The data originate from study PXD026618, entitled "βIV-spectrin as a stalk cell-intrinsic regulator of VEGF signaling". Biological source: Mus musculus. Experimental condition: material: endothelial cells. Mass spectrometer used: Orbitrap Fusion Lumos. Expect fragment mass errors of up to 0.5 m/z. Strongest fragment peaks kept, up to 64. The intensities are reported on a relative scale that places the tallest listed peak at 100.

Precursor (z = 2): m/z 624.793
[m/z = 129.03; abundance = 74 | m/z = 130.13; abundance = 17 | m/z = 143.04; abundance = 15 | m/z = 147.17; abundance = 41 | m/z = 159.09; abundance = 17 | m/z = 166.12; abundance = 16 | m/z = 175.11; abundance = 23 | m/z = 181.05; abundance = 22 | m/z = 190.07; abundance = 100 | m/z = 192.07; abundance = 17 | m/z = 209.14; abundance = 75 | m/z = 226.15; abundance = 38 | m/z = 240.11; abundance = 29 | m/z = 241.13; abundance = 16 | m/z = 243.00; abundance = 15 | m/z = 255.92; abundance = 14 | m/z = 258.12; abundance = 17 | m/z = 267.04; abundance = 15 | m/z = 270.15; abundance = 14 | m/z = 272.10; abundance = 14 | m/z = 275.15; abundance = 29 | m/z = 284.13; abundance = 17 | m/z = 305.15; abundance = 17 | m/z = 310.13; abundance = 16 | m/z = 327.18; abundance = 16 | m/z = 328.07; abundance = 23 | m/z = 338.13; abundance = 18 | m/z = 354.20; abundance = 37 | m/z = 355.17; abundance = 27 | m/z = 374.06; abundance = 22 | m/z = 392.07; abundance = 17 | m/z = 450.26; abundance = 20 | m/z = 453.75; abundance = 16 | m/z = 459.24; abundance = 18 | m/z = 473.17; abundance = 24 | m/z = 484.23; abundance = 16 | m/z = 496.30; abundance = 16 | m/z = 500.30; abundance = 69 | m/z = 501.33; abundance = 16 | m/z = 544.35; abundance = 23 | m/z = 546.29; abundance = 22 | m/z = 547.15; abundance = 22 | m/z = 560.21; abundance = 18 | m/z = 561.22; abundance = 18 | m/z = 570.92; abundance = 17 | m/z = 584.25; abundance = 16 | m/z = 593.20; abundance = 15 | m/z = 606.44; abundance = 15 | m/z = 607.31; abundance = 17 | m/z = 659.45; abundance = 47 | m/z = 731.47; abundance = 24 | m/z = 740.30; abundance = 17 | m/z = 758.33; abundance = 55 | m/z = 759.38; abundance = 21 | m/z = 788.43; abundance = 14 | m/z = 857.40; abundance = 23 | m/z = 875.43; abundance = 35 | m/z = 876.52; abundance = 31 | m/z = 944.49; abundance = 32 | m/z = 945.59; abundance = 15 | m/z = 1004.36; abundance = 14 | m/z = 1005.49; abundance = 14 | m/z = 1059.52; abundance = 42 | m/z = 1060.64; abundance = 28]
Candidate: (+42.01)-M(+15.99)DSVEEPQKK, 0.99
Molecular formula: C51H85N13O21S | Calculated monoisotopic mass: 1247.5704 Da | Intensity explained: 40% | From protein: Activating transcription factor 7-interacting protein 1 (Atf7ip, Q7TT18) | Species: Mus musculus | Neutral mass: 1247.571 Da | Stretches of unproven order: P7-Q8
Fragment annotation: 129.03: y1-H2O | 147.17: y1 | 190.07: b1 | 258.12: y2-NH3 | 275.15: y2 | 305.15: b2 | 374.06: b3-H2O | 392.07: b3 | 473.17: b4-H2O | 500.30: y4 | 501.33: y4 13C | 758.33: y6 | 759.38: y6 13C | 857.40: y7 | 944.49: y8 | 945.59: y8 13C | 1059.52: y9 | 1060.64: y9 13C